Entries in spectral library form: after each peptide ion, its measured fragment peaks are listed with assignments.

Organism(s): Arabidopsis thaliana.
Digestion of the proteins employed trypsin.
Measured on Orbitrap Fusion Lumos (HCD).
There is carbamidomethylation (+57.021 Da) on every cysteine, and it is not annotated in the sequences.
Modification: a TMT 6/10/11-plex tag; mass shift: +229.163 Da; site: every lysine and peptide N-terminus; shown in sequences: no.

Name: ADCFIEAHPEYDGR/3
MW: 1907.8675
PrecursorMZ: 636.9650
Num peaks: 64
110.071 99 imm H
120.081 17 imm F
136.076 20 imm Y
175.119 10 y1
178.307 50
178.317 17
181.108 9
227.103 8 internal PE
230.171 24 cleaved tag
232.141 55 y2
248.181 9
368.668 10 y6++
376.277 17
411.247 13
415.224 8
416.234 11 b2
459.220 14
459.707 13
466.910 30
497.246 46
503.223 9
505.194 9 internal PEYD
505.917 11
510.233 12 y4
523.346 13
536.256 14
548.272 9 a3
554.275 17
576.267 29 b3
579.269 11
584.612 23
586.945 10
593.281 15
605.824 19
609.308 29
616.946 11
617.281 16
620.399 35
622.954 13
623.329 31
631.956 17
639.274 12 y5
662.366 8
695.340 11 a4
697.886 11
723.336 42 b4
732.395 12
736.328 100 y6
741.400 23
756.874 8
809.433 9
822.933 8
823.936 12
836.417 19 b5
839.878 10
858.449 16
873.385 9 y7
893.971 11
945.426 9
965.462 39 b6
966.466 40 b6 13C
1036.500 29 b7
1037.502 42
1073.469 10 y9
Assignment confidence: confident

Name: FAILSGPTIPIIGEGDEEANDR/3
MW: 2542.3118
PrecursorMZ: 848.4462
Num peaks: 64
157.180 4
171.113 9 internal IG
175.119 20 y1
178.307 17
178.317 6
181.097 21 internal PT-H2O
183.149 46 internal IP-CO
199.108 6 internal PT
211.144 35 internal IP
230.171 11 cleaved tag
238.119 24 y4++
256.130 4 internal GPT
290.146 3 y2
324.229 7 internal IPI
325.151 14
337.726 4
372.237 9
376.277 7
377.240 7 b1
381.250 5 internal PIIG
400.748 11
404.190 4 y3
433.298 4
448.277 24 b2
475.227 15 y4
490.794 10
499.799 7
508.804 5
533.366 4 a3
542.343 4
556.341 5
561.361 59 b3
604.270 13 y5
674.446 64 b4
707.828 6 y13++
733.313 32 y6
743.466 6 b5-H2O
758.427 4
761.478 59 b5
800.488 19 b6-H2O
818.499 63 b6
827.122 5
829.464 3
905.361 37 y8
972.576 8
988.603 8 a8
998.589 62 b8-H2O
1015.557 4
1016.395 3 y9-H2O
1016.598 48 b8
1034.404 15 y9
1074.405 5 y10-NH3
1083.678 4
1091.425 90 y10
1101.688 12 a9
1111.672 16 b9-H2O
1113.662 4
1129.684 20 b9
1187.490 4 y11-NH3
1204.508 46 y11
1240.534 4
1317.593 9 y12
1396.633 6 y13-H2O
1414.645 100 y13
Assignment confidence: confident